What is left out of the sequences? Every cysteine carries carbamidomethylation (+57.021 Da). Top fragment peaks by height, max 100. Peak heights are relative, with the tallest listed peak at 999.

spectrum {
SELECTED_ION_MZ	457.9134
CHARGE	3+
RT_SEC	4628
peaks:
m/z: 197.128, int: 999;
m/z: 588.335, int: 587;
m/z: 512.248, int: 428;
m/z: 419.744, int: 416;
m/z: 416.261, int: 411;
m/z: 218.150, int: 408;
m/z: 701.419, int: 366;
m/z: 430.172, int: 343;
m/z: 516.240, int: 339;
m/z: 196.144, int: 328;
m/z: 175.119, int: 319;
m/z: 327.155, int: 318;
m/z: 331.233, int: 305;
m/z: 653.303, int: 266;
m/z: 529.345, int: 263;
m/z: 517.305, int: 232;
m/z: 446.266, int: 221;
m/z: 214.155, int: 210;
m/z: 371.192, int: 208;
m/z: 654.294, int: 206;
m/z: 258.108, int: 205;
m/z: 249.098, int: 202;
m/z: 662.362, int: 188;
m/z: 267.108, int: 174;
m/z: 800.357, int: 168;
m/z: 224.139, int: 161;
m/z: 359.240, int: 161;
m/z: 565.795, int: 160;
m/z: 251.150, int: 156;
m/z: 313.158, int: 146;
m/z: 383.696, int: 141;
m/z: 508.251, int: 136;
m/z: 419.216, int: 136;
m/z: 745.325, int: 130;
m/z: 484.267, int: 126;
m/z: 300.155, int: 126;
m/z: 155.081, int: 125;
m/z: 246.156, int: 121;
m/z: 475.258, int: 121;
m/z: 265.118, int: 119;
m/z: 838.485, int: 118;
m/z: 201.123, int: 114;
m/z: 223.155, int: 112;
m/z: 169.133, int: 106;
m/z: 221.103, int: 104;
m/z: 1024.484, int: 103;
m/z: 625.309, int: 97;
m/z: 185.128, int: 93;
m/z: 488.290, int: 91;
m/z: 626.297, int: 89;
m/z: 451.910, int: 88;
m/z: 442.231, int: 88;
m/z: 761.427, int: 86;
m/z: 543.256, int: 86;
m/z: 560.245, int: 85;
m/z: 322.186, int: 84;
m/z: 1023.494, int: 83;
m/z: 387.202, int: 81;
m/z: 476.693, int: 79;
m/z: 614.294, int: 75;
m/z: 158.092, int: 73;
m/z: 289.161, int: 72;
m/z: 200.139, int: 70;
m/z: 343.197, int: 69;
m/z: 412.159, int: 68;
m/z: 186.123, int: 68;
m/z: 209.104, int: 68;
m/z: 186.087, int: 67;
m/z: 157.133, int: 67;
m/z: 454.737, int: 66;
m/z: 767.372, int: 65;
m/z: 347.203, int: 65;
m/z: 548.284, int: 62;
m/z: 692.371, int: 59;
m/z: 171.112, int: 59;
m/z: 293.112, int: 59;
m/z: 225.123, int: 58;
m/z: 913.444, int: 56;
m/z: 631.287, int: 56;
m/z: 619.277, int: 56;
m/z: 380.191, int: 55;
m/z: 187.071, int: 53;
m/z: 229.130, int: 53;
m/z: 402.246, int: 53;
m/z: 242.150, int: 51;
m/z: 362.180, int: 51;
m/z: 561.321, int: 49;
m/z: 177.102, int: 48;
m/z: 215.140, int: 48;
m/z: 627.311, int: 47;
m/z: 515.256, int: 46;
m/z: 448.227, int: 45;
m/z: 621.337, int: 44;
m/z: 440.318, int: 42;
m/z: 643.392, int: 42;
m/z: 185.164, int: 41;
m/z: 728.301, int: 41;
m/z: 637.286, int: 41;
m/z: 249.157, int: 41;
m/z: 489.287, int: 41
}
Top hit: QIYEHLAADLAK - 0.99
Elemental formula: C62H98N16O19
Calculated monoisotopic mass: 1370.7194 Da
Bonds covered: 9 of 11
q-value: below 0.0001
Protein: Ribonuclease D (rnd, Q5LRG1)
Protein positions: 164-175
Observed mass: 1370.718 Da
Peak labels: 157.133 (internal LA-CO), 185.128 (internal LA), 187.071 (internal AD), 200.139 (y2-H2O), 201.123 (y2-NH3), 214.155 (a2), 218.150 (y2), 223.155 (internal HL-CO), 224.139 (b2-H2O), 225.123 (b2-NH3), 242.150 (b2), 249.098 (internal EH-H2O), 251.150 (internal HL), 258.108 (internal AAD), 265.118 (internal YE-CO), 267.108 (internal EH), 293.112 (internal YE), 300.155 (internal ADL), 322.186 (internal HLA), 327.155 (b5-H2O++), 331.233 (y3), 362.180 (internal EHL-H2O), 371.192 (internal LAAD), 380.191 (internal EHL), 383.696 (b6-H2O++), 387.202 (b3-H2O), 419.216 (b7-H2O++), 419.744 (y8++), 430.172 (internal YEH), 446.266 (y4), 451.910 (prec-H2O+++), 454.737 (b8-H2O++), 475.258 (y9-H2O++), 484.267 (y9++), 512.248 (b9-H2O++), 516.240 (b4-H2O), 517.305 (y5), 543.256 (internal IYEH), 565.795 (y10++), 588.335 (y6), 653.303 (b5-H2O), 654.294 (b5-NH3), 701.419 (y7), 767.372 (b6-NH3), 838.485 (y8), 1023.494 (b9-H2O), 1024.484 (b9-NH3)

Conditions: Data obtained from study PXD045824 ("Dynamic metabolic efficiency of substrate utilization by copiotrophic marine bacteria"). Species listed for the study: Alteromonas macleodii and Ruegeria pomeroyi DSS-3. Experimental condition: strain: DSS-3; material: cells; medium: acetate. Enzyme used for proteolysis: trypsin. Mass spectrometer: Orbitrap Fusion.